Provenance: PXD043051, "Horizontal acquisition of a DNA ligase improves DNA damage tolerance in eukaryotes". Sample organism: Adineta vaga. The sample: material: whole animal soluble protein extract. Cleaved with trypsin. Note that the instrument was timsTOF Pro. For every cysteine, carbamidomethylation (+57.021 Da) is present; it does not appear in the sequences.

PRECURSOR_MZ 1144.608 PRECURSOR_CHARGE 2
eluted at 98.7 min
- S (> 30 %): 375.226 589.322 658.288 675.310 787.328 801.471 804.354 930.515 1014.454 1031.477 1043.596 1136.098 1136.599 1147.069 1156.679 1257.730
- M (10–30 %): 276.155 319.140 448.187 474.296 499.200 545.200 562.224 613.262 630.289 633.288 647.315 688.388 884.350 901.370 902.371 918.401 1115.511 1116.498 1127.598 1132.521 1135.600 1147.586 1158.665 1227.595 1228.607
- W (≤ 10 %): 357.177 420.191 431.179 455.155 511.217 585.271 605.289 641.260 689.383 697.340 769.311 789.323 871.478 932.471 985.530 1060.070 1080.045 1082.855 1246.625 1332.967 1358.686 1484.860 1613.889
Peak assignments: 276.155: y(2) | 319.140: b(3) | 357.177: int. ENL | 375.226: y(3) | 420.191: a(4) | 448.187: b(4) | 474.296: y(4) | 545.200: b(5)-NH3 | 562.224: b(5) | 589.322: y(5) | 647.315: a(6) | 658.288: b(6)-NH3 | 675.310: b(6) | 688.388: y(6) | 787.328: b(7)-NH3 | 801.471: y(7) | 804.354: b(7) | 901.370: b(8)-NH3 | 918.401: b(8) | 930.515: y(8) | 985.530: y(17)^2 | 1014.454: b(9)-NH3 | 1031.477: b(9) | 1043.596: y(9) | 1115.511: b(10)-NH3 | 1132.521: b(10) | 1135.600: precursor-H2O^2 | 1136.098: precursor-NH3^2 | 1136.599: precursor-NH3^2 iso1 | 1156.679: y(10) | 1227.595: b(11)-H2O | 1228.607: b(11)-NH3 | 1257.730: y(11) | 1358.686: b(12) | 1484.860: y(13) | 1613.889: y(14)
Ranking:
- GNFENLENLTLLELVDVVEK (prob. 99%)
Monoisotopic mass: 2287.1947 Da
Backbone bonds with an ion: 16 of 19
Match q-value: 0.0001
Precursor neutral mass: 2287.201 Da
Residues the ladder does not order: G1-F3, E19-K20